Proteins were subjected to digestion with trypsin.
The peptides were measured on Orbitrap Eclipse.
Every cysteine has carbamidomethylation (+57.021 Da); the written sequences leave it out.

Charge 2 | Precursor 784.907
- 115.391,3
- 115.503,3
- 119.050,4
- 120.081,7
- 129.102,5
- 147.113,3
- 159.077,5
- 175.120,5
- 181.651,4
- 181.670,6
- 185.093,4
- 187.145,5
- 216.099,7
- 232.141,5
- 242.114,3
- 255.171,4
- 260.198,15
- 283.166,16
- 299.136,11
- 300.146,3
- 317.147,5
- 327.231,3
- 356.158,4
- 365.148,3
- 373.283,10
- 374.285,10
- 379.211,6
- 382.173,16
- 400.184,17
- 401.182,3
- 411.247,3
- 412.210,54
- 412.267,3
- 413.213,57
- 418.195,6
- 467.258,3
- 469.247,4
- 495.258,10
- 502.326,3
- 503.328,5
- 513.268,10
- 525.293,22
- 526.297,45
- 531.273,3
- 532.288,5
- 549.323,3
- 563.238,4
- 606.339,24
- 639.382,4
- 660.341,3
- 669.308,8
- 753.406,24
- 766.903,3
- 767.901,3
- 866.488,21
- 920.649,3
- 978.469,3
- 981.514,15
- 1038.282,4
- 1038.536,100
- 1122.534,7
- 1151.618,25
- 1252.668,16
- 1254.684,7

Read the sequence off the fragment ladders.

The precursor, m/z 784.907 with charge state 2+, has neutral mass 1567.799 Da.

y ions: C-terminus first, starting mass water plus a proton (19.018):
y1 175.120: +156.102 = R
y2 232.141: +57.021 = G
y3 379.211: +147.070 = F
y5 549.323: +170.112 = possibly A + V, or G + L/I
y6 606.339: +57.016 = G
y7 753.406: +147.067 = F
y8 866.488: +113.082 = L/I
y9 981.514: +115.026 = D
y10 1038.536: +57.022 = G
y11 1151.618: +113.082 = L/I
y12 1252.668: +101.050 = T
Remainder from the last y ion to MH+: 316.14 = possibly C(+57.02) + R

b ions: N-terminus first, starting mass one proton (1.007):
b2 159.077: +158.070 = possibly A + S, or G + T
b3 216.099: +57.022 = G
b4 317.147: +101.048 = T
b5 418.195: +101.048 = T
b6 531.273: +113.078 = L/I

Result: [gap 158.070]GTTLGDLFG[gap 170.112]FGR, incomplete where a mass is shown. Mass does not tell L from I, so L stands for either.

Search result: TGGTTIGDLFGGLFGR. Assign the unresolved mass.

The gap of 158.070 is TG, calculated 158.069.
The gap of 170.112 is GL, calculated 170.106.
Calculated mass 1567.799 Da; observed 1567.799 Da.

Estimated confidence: 99%
Peak annotations:
* 175.120 = y1
* 232.141 = y2
* 379.211 = y3
* 549.323 = y5
* 606.339 = y6
* 753.406 = y7
* 866.488 = y8
* 981.514 = y9
* 1038.536 = y10
* 1151.618 = y11
* 1252.668 = y12
* 159.077 = b2
* 216.099 = b3
* 317.147 = b4
* 418.195 = b5
* 531.273 = b6
* 532.288 = y5-NH3
* 299.136 = b4-H2O
* 400.184 = b5-H2O
* 513.268 = b6-H2O
* 120.081 = Imm-F